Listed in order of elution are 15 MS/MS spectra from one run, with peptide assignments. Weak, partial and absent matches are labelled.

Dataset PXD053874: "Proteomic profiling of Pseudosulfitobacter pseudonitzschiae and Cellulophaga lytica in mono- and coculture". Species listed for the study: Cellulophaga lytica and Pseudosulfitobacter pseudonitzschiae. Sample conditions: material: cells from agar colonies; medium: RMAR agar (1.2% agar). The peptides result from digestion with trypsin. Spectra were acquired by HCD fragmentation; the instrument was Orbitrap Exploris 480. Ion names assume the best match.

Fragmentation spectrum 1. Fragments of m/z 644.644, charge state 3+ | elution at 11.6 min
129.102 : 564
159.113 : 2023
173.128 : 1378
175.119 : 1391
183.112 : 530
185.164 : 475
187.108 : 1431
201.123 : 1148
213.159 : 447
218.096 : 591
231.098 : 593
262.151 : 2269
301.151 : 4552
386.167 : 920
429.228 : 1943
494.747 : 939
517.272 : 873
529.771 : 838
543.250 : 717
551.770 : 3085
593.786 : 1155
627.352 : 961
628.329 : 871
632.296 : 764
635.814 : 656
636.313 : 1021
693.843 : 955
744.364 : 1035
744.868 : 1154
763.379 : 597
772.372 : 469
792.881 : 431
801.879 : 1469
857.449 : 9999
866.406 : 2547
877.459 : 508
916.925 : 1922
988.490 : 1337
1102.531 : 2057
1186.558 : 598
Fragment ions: 175.119 is y1 +R; 262.151 is y2 +S; 1186.558 is y10; 593.786 is y10 2+; 693.843 is y12 2+ +TV; 744.364 is y13 2+ +T; 801.879 is y14 2+ +D; 866.406 is y15 2+ +E; 916.925 is y16 2+ +T; 201.123 is b2 +VT; 792.881 is y14-H2O 2+; 183.112 is b2-H2O; 173.128 is a2; 744.868 is y13 2+ isotope
Best candidate: VTEDTTVC[+71.0371]EHAVKADSR
Confidence in the match: 90%

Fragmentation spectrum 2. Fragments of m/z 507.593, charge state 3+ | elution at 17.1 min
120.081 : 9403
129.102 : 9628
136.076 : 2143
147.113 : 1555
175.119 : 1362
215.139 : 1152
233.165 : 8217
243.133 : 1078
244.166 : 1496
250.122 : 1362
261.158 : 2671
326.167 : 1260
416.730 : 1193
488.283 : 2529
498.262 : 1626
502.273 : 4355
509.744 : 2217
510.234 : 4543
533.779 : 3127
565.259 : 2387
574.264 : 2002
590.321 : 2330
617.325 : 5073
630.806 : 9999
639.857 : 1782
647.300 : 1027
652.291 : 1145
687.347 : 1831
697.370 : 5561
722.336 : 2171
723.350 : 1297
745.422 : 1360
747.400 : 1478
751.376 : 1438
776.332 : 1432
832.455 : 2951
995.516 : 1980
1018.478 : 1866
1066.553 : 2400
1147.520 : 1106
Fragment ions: 147.113 is y1 +K; 250.122 is y2 +C; 510.234 is y4 +PY; 647.300 is y5 +H; 776.332 is y6 +E; 1018.478 is y8 +NK; 509.744 is y8 2+; 1147.520 is y9 +E; 574.264 is y9 2+; 630.806 is y10 2+ +I; 687.347 is y11 2+ +I; 261.158 is b2 +FI; 617.325 is b5 +IEN; 745.422 is b6 +K; 129.102 is y1-H2O; 565.259 is y9-H2O 2+; 233.165 is a2; 215.139 is int IE-CO; 243.133 is int IE; 120.081 is imm(F); 136.076 is imm(Y)
Best candidate: FIIENKEHPYCK
Confidence in the match: 90%

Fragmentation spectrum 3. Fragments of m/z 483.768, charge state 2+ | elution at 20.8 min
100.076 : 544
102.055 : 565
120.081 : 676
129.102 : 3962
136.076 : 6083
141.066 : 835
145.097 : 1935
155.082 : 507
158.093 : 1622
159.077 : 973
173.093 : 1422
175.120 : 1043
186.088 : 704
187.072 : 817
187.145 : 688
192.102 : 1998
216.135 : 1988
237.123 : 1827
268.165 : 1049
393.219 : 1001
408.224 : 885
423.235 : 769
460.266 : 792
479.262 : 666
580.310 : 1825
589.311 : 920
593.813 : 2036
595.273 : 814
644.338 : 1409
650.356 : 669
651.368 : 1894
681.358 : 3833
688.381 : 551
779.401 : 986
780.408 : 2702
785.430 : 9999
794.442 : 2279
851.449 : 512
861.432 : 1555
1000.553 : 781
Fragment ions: 408.224 is y3 +FNK; 479.262 is y4 +A; 580.310 is y5 +T; 681.358 is y6 +T; 794.442 is y7 +L; 173.093 is b2 +AT; 129.102 is y1-H2O; 155.082 is b2-H2O; 268.165 is b3-H2O; 145.097 is a2; 120.081 is imm(F)
Best candidate: ATLTTAFNK
Confidence in the match: 99%
Modified residues: none; Chemical formula: C43H71N11O14; Theoretical neutral mass: 965.5182 Da; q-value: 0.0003

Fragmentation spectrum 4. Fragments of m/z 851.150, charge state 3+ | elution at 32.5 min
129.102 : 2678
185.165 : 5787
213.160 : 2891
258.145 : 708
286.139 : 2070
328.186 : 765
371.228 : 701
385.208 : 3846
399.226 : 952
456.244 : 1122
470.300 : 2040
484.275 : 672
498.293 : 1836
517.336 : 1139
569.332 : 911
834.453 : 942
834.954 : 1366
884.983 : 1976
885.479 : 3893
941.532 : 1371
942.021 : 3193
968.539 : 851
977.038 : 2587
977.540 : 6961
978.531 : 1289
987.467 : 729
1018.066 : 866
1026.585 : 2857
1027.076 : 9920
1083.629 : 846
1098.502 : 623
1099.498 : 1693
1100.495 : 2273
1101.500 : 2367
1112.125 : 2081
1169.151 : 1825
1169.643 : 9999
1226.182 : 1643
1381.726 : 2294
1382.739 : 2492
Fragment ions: 517.336 is y4; 1381.726 is y11; 834.453 is y14 2+ +GTK; 884.983 is y15 2+ +T; 941.532 is y16 2+ +I; 977.038 is y17 2+ +A; 1026.585 is y18 2+ +V; 1169.151 is y21 2+ +DGI; 213.160 is b2 +VL; 328.186 is b3 +D; 385.208 is b4 +G; 498.293 is b5 +I; 129.102 is y1-H2O; 258.145 is y2-H2O; 968.539 is y17-NH3 2+; 1018.066 is y18-NH3 2+; 185.165 is a2; 470.300 is a5; 286.139 is int LDG; 371.228 is int LKE; 399.226 is int LDGI; 834.954 is y14 2+ isotope; 885.479 is y15 2+ isotope; 977.540 is y17 2+ isotope; 1169.643 is y21 2+ isotope; 1382.739 is y11 isotope
Best candidate: VLDGIVAITGTKPTFEKFDLKEK picked at isotope +2
Confidence in the match: 90%
Modified residues: none; Chemical formula: C118H193N27O35; Theoretical neutral mass: 2548.4152 Da; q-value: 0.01

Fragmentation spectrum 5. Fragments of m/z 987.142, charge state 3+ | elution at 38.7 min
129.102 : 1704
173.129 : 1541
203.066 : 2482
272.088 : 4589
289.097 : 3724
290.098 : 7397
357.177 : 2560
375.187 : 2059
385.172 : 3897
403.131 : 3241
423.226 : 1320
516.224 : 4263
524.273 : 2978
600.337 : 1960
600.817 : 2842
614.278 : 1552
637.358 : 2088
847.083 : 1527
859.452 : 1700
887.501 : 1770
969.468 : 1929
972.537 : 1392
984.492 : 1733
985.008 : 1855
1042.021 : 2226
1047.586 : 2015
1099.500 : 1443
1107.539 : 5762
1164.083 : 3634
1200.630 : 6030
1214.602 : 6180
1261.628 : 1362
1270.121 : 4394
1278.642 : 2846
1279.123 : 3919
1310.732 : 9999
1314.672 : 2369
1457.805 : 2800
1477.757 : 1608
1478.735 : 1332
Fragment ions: 423.226 is y3 +FEK; 524.273 is y4 +T; 637.358 is y5 +L; 887.501 is y7 +HL; 1200.630 is y10 +PSE; 600.817 is y10 2+; 1314.672 is y11 +N; 1477.757 is y12 +Y; 984.492 is y16 2+; 1042.021 is y17 2+ +D; 1107.539 is y18 2+ +M; 1164.083 is y19 2+ +L; 1214.602 is y20 2+ +T; 1279.123 is y21 2+ +Q(+0.98); 203.066 is b2 +SD; 290.098 is b3 +S; 129.102 is y1-H2O; 1270.121 is y21-H2O 2+; 272.088 is b3-H2O; 385.172 is b4-H2O
Best candidate: SDSIQ(+0.98)TLMDTNKFYNPSEHLLTFEK
Confidence in the match: 45%
Other possibilities: SDSIQTLMDTNKFYNPSEHLLTFEK picked at isotope +1 (prob. 45%)

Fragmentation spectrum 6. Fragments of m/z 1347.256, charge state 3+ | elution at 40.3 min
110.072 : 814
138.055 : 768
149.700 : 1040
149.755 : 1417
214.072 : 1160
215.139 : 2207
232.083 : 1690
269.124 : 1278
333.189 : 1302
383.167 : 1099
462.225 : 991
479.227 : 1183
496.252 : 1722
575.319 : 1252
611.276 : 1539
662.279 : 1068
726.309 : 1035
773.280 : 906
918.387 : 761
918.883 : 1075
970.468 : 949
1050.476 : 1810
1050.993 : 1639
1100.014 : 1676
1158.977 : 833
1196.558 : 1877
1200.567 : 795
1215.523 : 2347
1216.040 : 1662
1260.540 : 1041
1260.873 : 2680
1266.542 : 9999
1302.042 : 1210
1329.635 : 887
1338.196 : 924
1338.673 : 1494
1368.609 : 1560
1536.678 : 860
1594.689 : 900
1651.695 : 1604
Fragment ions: 333.189 is y3 +SAR; 575.319 is y5 +LE; 1196.558 is y10; 1368.609 is y12 +GD; 1050.476 is y18 2+; 1100.014 is y19 2+ +V; 1536.678 is y27 2+; 1651.695 is y29 2+ +DD; 1266.542 is y34 3+; 1594.689 is b15-NH3; 215.139 is a2; 269.124 is int PGN; 383.167 is int PGNN; 496.252 is int PGNNI; 611.276 is int PGNNID; 110.072 is imm(H)
Best candidate: EIPGNNIDDDN(-17.03)NGFIDDVHGYNFLGDSYNEQLESAR
Confidence in the match: 20%
Other possibilities: EIPGNNIDDDNN(-17.03)GFIDDVHGYNFLGDSYNEQLESAR (prob. 20%); something unlisted (prob. 60%)

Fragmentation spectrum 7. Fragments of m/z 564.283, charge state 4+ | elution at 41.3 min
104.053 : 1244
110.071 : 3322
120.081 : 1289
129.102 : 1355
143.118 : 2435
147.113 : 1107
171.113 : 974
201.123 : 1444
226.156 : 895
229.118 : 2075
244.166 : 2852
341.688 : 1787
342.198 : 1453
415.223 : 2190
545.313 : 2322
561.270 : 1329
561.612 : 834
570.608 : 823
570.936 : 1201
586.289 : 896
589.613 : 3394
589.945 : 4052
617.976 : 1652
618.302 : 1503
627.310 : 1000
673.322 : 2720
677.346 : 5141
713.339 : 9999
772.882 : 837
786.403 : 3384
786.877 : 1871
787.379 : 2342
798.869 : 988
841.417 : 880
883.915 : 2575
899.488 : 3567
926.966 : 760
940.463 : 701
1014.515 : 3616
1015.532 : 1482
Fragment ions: 147.113 is y1 +K; 244.166 is y2 +P; 545.313 is y5 +GIM; 341.688 is y6 2+ +H; 415.223 is y7 2+ +F; 171.113 is b2 +AV; 883.915 is b16 2+; 940.463 is b17 2+ +I; 129.102 is y1-H2O; 226.156 is y2-H2O; 143.118 is a2; 104.053 is imm(M); 110.071 is imm(H); 120.081 is imm(F)
Best candidate: AVLSNVYAINLNDFHGIMPK + a calcium ion in place of two protons (+37.947 Da) (site open)
Confidence in the match: 40%
Other possibilities: something unlisted (prob. 60%)

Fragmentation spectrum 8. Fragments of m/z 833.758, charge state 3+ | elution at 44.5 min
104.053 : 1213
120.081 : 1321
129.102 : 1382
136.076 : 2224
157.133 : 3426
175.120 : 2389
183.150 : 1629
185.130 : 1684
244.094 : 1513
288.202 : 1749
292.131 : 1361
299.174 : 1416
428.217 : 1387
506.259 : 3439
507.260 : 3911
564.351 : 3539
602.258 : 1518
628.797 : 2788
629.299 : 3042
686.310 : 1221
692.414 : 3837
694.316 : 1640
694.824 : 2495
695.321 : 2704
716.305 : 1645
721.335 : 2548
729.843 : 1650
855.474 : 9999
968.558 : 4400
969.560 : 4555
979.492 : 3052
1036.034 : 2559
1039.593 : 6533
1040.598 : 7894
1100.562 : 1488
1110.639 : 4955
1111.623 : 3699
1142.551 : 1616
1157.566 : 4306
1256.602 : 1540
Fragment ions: 175.120 is y1 +R; 288.202 is y2 +I; 564.351 is y4 +YL; 692.414 is y5 +Q; 855.474 is y6 +Y; 968.558 is y7 +L; 1039.593 is y8 +A; 1110.639 is y9 +A; 185.130 is b2 +AL; 299.174 is b3 +N; 428.217 is b4 +E; 1142.551 is b10; 1256.602 is b11 +N; 628.797 is b11 2+; 694.316 is b12 2+ +M; 729.843 is b13 2+ +A; 721.335 is b13-NH3 2+; 157.133 is a2; 244.094 is int NE; 292.131 is int YQ; 104.053 is imm(M); 136.076 is imm(Y); 629.299 is b11 2+ isotope; 969.560 is y7 isotope; 1040.598 is y8 isotope
Best candidate: ALNEISRDQDNMAALYQYLIR picked at isotope +2
Confidence in the match: 75%
Other possibilities: ALNEISRDQDN(+0.98)MAALYQYLIR picked at isotope +1 (prob. 25%)

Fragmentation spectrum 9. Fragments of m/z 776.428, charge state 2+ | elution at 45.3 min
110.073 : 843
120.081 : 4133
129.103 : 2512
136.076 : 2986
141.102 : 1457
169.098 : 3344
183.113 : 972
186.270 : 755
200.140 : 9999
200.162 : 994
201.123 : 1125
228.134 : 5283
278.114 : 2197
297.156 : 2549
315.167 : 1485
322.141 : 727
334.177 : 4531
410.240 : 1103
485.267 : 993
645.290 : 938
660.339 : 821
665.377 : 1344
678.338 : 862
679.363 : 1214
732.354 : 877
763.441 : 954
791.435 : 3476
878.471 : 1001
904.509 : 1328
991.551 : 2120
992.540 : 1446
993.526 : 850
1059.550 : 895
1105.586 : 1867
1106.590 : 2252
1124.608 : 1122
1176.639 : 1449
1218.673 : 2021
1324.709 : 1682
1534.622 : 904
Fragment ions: 334.177 is y3 +PAF; 904.509 is y8; 1124.608 is y10 +GY; 1324.709 is y12 +SL; 228.134 is b2 +NI; 315.167 is b3 +S; 485.267 is b5 +LG; 1105.586 is b10; 1218.673 is b11 +L; 1106.590 is y10-H2O; 297.156 is b3-H2O; 410.240 is b4-H2O; 732.354 is b7-NH3; 200.140 is a2; 141.102 is int PA-CO; 169.098 is int PA; 183.113 is int IS-H2O; 201.123 is int IS; 322.141 is int GYT; 120.081 is imm(F); 136.076 is imm(Y)
Best candidate: NISLGYTLKDLPAF
Confidence in the match: 99%
Modified residues: none; Chemical formula: C73H114N16O21; Theoretical neutral mass: 1550.8344 Da; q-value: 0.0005

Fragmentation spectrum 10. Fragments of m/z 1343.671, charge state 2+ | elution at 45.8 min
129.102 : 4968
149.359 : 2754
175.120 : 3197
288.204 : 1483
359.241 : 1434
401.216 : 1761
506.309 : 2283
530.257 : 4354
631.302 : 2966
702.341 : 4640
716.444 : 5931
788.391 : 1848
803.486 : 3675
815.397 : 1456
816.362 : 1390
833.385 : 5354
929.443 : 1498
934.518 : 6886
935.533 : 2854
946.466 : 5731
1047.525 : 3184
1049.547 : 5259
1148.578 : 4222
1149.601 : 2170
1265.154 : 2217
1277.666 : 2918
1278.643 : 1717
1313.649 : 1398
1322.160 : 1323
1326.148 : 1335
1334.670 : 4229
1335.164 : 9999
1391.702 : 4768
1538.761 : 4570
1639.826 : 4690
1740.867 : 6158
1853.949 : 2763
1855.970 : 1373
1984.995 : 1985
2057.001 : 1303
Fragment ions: 175.120 is y1 +R; 288.204 is y2 +L; 359.241 is y3 +A; 506.309 is y4 +F; 716.444 is y6 +PI; 803.486 is y7 +S; 934.518 is y8 +M; 1049.547 is y9 +D; 1277.666 is y11 +EV; 1391.702 is y12 +N; 1538.761 is y13 +F; 1639.826 is y14 +T; 1740.867 is y15 +T; 1853.949 is y16 +L; 1984.995 is y17 +M; 401.216 is b4; 530.257 is b5 +E; 631.302 is b6 +T; 702.341 is b7 +A; 833.385 is b8 +M; 946.466 is b9 +L; 1047.525 is b10 +T; 1148.578 is b11 +T; 816.362 is b8-NH3; 929.443 is b9-NH3; 1334.670 is p-H2O 2+; 1335.164 is p-NH3 2+
Best candidate: SAKNETAMLTTFNEVDMSPIFALR
Confidence in the match: 99%
Modified residues: none; Chemical formula: C117H188N30O38S2; Theoretical neutral mass: 2685.3142 Da; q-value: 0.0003

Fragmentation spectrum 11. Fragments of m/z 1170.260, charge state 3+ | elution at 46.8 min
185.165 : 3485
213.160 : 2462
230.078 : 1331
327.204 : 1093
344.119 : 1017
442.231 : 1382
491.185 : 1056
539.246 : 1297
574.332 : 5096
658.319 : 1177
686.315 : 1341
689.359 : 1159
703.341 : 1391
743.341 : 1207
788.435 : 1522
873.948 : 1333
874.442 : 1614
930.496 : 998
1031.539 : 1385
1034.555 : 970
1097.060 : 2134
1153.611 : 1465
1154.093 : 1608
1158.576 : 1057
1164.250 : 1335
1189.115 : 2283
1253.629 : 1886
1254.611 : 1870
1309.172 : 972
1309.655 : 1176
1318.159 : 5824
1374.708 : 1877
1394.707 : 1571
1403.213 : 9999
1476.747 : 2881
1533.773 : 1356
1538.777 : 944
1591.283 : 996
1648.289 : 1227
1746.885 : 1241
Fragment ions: 574.332 is y5; 689.359 is y6 +D; 788.435 is y7 +V; 1034.555 is y9 +FV; 1538.777 is y14; 1746.885 is y16 +HA; 873.948 is y16 2+; 930.496 is y17 2+ +I; 1031.539 is y19 2+ +TT; 1097.060 is y20 2+ +M; 1153.611 is y21 2+ +L; 1189.115 is y22 2+ +A; 1253.629 is y23 2+ +E; 1318.159 is y24 2+ +E; 1374.708 is y25 2+ +I; 1403.213 is y26 2+ +G; 1476.747 is y27 2+ +F; 1533.773 is y28 2+ +N; 1591.283 is y29 2+ +D; 1648.289 is y30 2+ +N; 213.160 is b2 +VL; 327.204 is b3 +N; 442.231 is b4 +D; 703.341 is b6 +NF; 1309.172 is y24-H2O 2+; 1309.655 is y24-NH3 2+; 1394.707 is y26-NH3 2+; 539.246 is b5-NH3; 686.315 is b6-NH3; 743.341 is b7-NH3; 185.165 is a2; 1164.250 is p-NH3 3+; 230.078 is int ND; 344.119 is int NDN; 874.442 is y16 2+ isotope
Best candidate: VLNDNFGIEEALMTTIHASTSTQFVVDSPSRK picked at isotope +1
Confidence in the match: 99%
Modified residues: none; Chemical formula: C152H243N41O52S; Theoretical neutral mass: 3506.7351 Da; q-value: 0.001

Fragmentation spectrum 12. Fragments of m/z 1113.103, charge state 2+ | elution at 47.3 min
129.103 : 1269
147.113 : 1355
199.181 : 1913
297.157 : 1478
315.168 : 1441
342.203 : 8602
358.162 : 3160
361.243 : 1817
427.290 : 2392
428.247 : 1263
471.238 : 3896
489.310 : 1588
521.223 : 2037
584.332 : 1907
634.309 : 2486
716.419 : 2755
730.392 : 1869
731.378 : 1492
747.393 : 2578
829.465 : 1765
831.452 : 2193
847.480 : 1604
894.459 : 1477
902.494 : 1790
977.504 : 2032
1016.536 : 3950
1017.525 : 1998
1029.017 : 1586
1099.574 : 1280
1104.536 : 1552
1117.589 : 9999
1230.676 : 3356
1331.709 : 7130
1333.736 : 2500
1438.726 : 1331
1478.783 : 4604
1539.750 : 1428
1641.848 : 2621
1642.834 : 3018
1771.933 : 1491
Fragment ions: 147.113 is y1 +K; 361.243 is y3 +TI; 489.310 is y4 +Q; 716.419 is y6 +NL; 831.452 is y7 +D; 902.494 is y8 +A; 1016.536 is y9 +N; 1117.589 is y10 +T; 1230.676 is y11 +I; 1331.709 is y12 +T; 1478.783 is y13 +F; 1641.848 is y14 +Y; 342.203 is b3 +LLD; 584.332 is b5 +LE; 747.393 is b6 +Y; 894.459 is b7 +F; 129.103 is y1-H2O; 1099.574 is y10-H2O; 731.378 is y13-NH3 2+; 977.504 is b8-H2O; 199.181 is a2; 358.162 is int DLE; 521.223 is int DLEY
Best candidate: LLDLEYFTITNADNLQTIK
Confidence in the match: 90%
Modified residues: none; Chemical formula: C101H161N23O33; Theoretical neutral mass: 2224.1627 Da; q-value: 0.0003

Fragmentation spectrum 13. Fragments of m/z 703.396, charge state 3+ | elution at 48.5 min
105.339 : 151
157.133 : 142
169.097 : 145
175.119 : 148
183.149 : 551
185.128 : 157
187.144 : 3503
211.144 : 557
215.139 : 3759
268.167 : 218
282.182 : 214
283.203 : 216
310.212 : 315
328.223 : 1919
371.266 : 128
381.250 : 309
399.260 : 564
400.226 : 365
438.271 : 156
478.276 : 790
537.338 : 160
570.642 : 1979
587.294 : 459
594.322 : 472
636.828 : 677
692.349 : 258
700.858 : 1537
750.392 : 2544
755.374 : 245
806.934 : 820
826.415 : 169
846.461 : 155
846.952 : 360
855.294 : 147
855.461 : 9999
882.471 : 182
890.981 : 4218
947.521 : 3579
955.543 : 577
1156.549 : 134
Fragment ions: 175.119 is y1 +R; 955.543 is y10; 478.276 is y10 2+; 587.294 is y12 2+ +CD; 636.828 is y13 2+ +V; 700.858 is y14 2+ +Q; 750.392 is y15 2+ +V; 806.934 is y16 2+ +I; 855.461 is y17 2+ +P; 890.981 is y18 2+ +A; 594.322 is y18 3+; 947.521 is y19 2+ +I; 215.139 is b2 +TL; 328.223 is b3 +I; 399.260 is b4 +A; 1156.549 is y12-NH3; 692.349 is y14-NH3 2+; 846.952 is y17-NH3 2+; 882.471 is y18-NH3 2+; 310.212 is b3-H2O; 381.250 is b4-H2O; 846.461 is b17-NH3 2+; 187.144 is a2; 371.266 is a4; 157.133 is int IA-CO; 169.097 is int AP; 183.149 is int PI-CO; 185.128 is int IA; 211.144 is int PI; 282.182 is int IAP; 438.271 is int PIVQ; 537.338 is int PIVQV
Best candidate: TLIAPIVQVCDAISGARPGAR
Confidence in the match: 90%

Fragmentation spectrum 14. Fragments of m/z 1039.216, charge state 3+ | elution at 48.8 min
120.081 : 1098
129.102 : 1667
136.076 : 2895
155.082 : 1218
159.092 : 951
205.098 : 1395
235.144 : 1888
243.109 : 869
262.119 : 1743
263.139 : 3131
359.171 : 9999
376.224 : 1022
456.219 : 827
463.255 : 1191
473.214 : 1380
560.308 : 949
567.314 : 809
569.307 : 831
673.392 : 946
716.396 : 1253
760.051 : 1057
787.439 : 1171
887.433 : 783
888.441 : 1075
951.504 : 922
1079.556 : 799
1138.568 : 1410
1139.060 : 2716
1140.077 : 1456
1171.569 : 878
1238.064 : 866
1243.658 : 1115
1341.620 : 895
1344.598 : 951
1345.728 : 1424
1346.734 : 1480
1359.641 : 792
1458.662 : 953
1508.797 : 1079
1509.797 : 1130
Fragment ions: 205.098 is y1 +W; 262.119 is y2 +G; 359.171 is y3 +P; 473.214 is y4 +N; 951.504 is y25 3+; 263.139 is b2 +VY; 376.224 is b3 +L; 463.255 is b4 +S; 560.308 is b5 +P; 673.392 is b6 +I; 235.144 is a2; 155.082 is int PG; 243.109 is int NQ; 567.314 is int PLDQI; 136.076 is imm(Y); 159.092 is imm(W)
Best candidate: VYLSPIPLDQITLYKNQGVELEQNPGW picked at isotope +1
Confidence in the match: 85%
Other possibilities: something unlisted (prob. 15%)
Modified residues: none; Chemical formula: C144H220N34O43; Theoretical neutral mass: 3113.6074 Da; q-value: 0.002

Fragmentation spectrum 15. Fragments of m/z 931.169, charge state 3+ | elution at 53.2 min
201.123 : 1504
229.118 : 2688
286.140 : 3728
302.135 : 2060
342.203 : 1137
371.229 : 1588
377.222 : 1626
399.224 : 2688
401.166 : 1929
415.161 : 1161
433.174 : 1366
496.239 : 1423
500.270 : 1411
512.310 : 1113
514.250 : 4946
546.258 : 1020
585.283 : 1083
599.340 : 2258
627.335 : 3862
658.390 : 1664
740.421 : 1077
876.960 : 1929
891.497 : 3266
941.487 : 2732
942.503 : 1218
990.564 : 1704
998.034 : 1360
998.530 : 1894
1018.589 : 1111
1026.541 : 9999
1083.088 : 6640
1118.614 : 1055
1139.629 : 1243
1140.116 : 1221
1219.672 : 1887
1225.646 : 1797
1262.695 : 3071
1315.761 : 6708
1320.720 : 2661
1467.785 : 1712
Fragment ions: 377.222 is y3 +MVK; 891.497 is y8; 990.564 is y9 +V; 1118.614 is y10 +Q; 1219.672 is y11 +T; 1320.720 is y12 +T; 1467.785 is y13 +F; 876.960 is y16 2+ +GDL; 941.487 is y17 2+ +E; 998.034 is y18 2+ +I; 1026.541 is y19 2+ +G; 1083.088 is y20 2+ +I; 1139.629 is y21 2+ +I; 1225.646 is y23 2+ +GD; 229.118 is b2 +LD; 342.203 is b3 +I; 399.224 is b4 +G; 514.250 is b5 +D; 627.335 is b6 +I; 740.421 is b7 +I; 496.239 is b5-H2O; 201.123 is a2; 371.229 is a4; 599.340 is a6; 286.140 is int DIG; 401.166 is int DIGD; 998.530 is y18 2+ isotope
Best candidate: LDIGDIIGIEGDLFTTQVGEKTVMVK
Confidence in the match: 99%
Modified residues: none; Chemical formula: C124H207N29O41S; Theoretical neutral mass: 2790.4725 Da; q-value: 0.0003